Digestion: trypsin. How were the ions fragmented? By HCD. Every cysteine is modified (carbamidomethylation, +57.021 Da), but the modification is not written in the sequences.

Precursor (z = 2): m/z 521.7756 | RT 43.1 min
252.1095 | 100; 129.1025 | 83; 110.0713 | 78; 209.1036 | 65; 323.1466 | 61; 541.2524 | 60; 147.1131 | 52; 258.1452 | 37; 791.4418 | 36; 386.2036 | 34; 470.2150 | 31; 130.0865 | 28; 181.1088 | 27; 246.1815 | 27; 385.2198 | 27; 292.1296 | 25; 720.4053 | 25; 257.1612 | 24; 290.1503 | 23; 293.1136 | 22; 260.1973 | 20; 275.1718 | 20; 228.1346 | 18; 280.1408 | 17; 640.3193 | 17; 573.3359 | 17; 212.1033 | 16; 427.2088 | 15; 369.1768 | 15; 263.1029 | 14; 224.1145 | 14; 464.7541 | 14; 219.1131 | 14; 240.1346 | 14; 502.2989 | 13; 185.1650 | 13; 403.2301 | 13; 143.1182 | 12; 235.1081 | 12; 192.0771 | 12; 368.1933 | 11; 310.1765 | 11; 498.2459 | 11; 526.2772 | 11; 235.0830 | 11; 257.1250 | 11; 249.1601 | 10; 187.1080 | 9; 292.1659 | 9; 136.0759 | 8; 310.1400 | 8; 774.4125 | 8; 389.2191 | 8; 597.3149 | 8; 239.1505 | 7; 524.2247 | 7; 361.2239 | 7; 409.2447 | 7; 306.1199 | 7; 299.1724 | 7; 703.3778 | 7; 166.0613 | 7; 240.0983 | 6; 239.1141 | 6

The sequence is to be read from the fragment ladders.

The precursor ion at m/z 521.7756 carries charge 2+, so its neutral mass is 1041.537 Da.

y ladder, read from the C-terminal end, beginning with water plus a proton (19.018):
y1 147.1131: +128.0953 = K
y2 275.1718: +128.0587 = Q
y3 403.2301: +128.0583 = Q
y4 502.2989: +99.0688 = V
y5 573.3359: +71.0370 = A
y6 720.4053: +147.0694 = F
y7 791.4418: +71.0365 = A
Remaining mass between the last y ion and MH+: 251.10 = tentatively H + N, order unknown

Series: b; read from: N-terminus; start: a proton (1.007):
b2 252.1095: +251.1022 = tentatively H + N, order unknown
b3 323.1466: +71.0371 = A
b4 470.2150: +147.0684 = F
b5 541.2524: +71.0374 = A
b6 640.3193: +99.0669 = V
Step from the final b ion to the whole peptide (MH+ - H2O): 384.21 = a gap, left open

That gives [251.1022 Da]AFAVQQK; these steps do not settle the rest.

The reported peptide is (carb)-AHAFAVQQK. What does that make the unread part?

- (carb)-AH: calculated 251.102, observed 251.1022
The whole peptide comes to 1041.536 Da, against 1041.537 measured.

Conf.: 99%
Fragment assignments:
110.0713: imm(H)
129.1025: y1-H2O
130.0865: y1-NH3
147.1131: y1
181.1088: HA-CO internal
209.1036: HA internal
219.1131: AF internal
224.1145: a2
228.1346: VQ internal
252.1095: b2
257.1250: QQ internal
257.1612: y2-H2O
258.1452: y2-NH3
275.1718: y2
290.1503: AFA internal
299.1724: AVQ internal
323.1466: b3
385.2198: y3-H2O
386.2036: y3-NH3
389.2191: AFAV internal
403.2301: y3
427.2088: HAFA internal
464.7541: y8^2+
470.2150: b4
502.2989: y4
541.2524: b5
573.3359: y5
640.3193: b6
703.3778: y6-NH3
720.4053: y6
774.4125: y7-NH3
791.4418: y7